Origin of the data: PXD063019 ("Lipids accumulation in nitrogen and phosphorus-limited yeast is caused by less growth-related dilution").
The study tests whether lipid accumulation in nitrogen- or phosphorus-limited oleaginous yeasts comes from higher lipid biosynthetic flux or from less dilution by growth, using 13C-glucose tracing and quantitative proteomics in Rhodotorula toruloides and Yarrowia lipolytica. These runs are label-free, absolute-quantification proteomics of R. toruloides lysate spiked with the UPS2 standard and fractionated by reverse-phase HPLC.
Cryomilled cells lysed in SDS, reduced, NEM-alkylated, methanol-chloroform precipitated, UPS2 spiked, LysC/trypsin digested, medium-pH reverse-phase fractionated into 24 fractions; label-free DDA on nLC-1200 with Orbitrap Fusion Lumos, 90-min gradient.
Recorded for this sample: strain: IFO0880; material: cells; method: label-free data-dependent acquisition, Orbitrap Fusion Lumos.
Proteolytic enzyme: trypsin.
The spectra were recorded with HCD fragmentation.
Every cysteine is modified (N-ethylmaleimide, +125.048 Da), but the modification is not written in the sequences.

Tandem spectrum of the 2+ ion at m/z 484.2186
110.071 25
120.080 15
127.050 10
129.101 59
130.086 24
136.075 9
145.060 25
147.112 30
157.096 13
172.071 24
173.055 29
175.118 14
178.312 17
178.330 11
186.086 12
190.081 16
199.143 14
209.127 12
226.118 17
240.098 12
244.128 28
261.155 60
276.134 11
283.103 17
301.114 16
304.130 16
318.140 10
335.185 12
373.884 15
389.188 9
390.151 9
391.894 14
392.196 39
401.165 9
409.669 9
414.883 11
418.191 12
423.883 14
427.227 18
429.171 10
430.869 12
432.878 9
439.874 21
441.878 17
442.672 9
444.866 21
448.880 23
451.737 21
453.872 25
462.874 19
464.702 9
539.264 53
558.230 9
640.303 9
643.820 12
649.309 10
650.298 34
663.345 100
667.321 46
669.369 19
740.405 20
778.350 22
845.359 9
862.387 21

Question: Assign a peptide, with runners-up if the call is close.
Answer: DGQQFMNK, near certain

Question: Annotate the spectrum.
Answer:
imm F	120.080
y1-H2O	129.101
y1-NH3	130.086
a2	145.060
y1	147.112
b2	173.055
y2-NH3	244.128
y2	261.155
b3-H2O	283.103
b3	301.114
y3	392.196
y7-NH3(2+)	418.191
b4	429.171
y4	539.264
b5-H2O	558.230
y5-NH3	650.298
y5	667.321
y6-NH3	778.350

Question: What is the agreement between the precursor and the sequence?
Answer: Theoretical m/z 484.2187; mass error -0.3 ppm.

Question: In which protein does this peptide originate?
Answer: Protein transporter Sec61 subunit gamma (AAT19DRAFT_14060, A0A061B1J7, Rhodotorula toruloides), residues 17 to 24.

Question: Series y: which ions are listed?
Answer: y1, y2, y3, y4 and y5.

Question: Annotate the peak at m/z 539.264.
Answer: You are looking at y4 at m/z 539.264, which corresponds to the last 4 residues (FMNK), charge 1+.